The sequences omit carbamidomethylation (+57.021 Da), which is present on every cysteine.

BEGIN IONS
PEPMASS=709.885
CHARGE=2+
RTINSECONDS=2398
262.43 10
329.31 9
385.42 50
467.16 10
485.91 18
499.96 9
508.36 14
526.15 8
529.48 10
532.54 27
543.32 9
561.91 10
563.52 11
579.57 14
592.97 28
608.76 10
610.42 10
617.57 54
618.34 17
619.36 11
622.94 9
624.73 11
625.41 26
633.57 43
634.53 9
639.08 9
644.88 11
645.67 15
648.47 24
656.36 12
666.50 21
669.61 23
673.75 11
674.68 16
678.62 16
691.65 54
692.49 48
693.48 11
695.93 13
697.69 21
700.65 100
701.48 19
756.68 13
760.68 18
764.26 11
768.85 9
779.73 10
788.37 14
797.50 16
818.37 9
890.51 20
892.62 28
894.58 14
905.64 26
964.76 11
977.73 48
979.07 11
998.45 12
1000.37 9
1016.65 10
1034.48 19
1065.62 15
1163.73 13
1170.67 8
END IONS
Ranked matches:
1) LAAGESGTVTFPLR: secure, 99%
PTMs: none
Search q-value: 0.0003
Neutral mass: 1417.755 Da
Residues whose order the peaks leave open: L1-A3, G4-E5, G7-V9, P12-R14
Ion assignments: parent-H2O^2 (700.65), y3 (385.42), y9 (977.73), y5 (633.57), y4 (532.54), y8 (890.51), b11 (1034.48), y11 (1163.73), b6 (529.48), b11-H2O (1016.65), y5 isotope (634.53)

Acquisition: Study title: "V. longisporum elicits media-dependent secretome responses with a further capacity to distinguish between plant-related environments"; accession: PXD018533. The sample analysed here came from Verticillium longisporum. Sample details: strain: Vl43; material: culture supernatant (exoproteome); medium: simulated xylem medium; time: 4 days in test medium after 4 days pre-culture. The sample was digested using trypsin. Mass spectrometer LTQ Orbitrap Velos, fragmentation CID. MS2 resolution: low (0.5 m/z tolerance).